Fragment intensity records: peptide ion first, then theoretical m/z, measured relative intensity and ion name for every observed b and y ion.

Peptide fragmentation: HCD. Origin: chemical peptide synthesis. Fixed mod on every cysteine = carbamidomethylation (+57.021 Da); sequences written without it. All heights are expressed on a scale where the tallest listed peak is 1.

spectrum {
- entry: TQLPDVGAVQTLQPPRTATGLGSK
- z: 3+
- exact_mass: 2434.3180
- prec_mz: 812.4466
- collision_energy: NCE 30
#M/Z	Relative intensity	assignment
230.114	1.000	b2
1047.071	0.826	y21^2
1084.611	0.353	y11
891.497	0.305	y18^2
343.198	0.181	b3
998.545	0.067	y20^2
941.031	0.065	y19^2
1212.670	0.065	y12
827.468	0.064	y16^2
1009.531	0.059	b10
291.166	0.055	y3
1103.613	0.048	y22^2
147.113	0.046	y1
777.934	0.045	y15^2
1426.801	0.044	y14
}

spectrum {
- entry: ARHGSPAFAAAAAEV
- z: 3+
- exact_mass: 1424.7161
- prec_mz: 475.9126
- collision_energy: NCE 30
#M/Z	Relative intensity	assignment
483.749	1.000	b10^2
519.267	0.732	b11^2
448.230	0.709	b9^2
554.786	0.282	b12^2
118.086	0.217	y1
412.712	0.181	b8^2
590.305	0.069	b13^2
677.348	0.051	b7
339.178	0.048	b7^2
895.453	0.046	b9
966.490	0.042	b10
509.258	0.037	b5
824.416	0.034	b8
1037.528	0.030	b11
247.129	0.028	y2
303.659	0.010	b6^2
1108.565	0.009	b12
255.133	0.008	b5^2
1179.602	0.007	b13
228.146	0.006	b2
}

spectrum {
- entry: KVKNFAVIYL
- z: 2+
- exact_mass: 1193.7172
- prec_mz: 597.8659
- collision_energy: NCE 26
#M/Z	Relative intensity	assignment
900.567	1.000	b8
295.165	0.887	y2
787.482	0.435	b7
450.787	0.284	b8^2
532.319	0.225	b9^2
394.245	0.109	b7^2
1063.630	0.106	b9
688.414	0.090	b6
408.249	0.080	y3
132.102	0.056	y1
967.561	0.039	y8
617.377	0.038	b5
228.171	0.025	b2
356.266	0.021	b3
1066.630	0.018	y9
507.318	0.015	y4
344.711	0.012	b6^2
470.309	0.008	b4
}

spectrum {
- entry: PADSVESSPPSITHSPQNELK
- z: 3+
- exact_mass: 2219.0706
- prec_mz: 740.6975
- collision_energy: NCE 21
#M/Z	Relative intensity	assignment
875.934	1.000	y16^2
724.381	0.880	y13^2
811.413	0.549	y15^2
1026.498	0.387	y19^2
767.897	0.385	y14^2
470.225	0.328	b5
284.124	0.298	b3
925.468	0.262	y17^2
599.267	0.225	b6
169.097	0.213	b2
371.156	0.187	b4
968.984	0.168	y18^2
773.331	0.146	b8
728.394	0.135	y6
815.426	0.128	y7
1062.016	0.127	y20^2
703.333	0.106	b14^2
260.197	0.104	y2
476.746	0.098	y8^2
980.948	0.093	b19^2
686.299	0.087	b7
952.485	0.068	y8
527.270	0.058	y9^2
147.113	0.047	y1
1037.490	0.045	b20^2
1053.532	0.038	y9
583.812	0.031	y10^2
1447.754	0.024	y13
}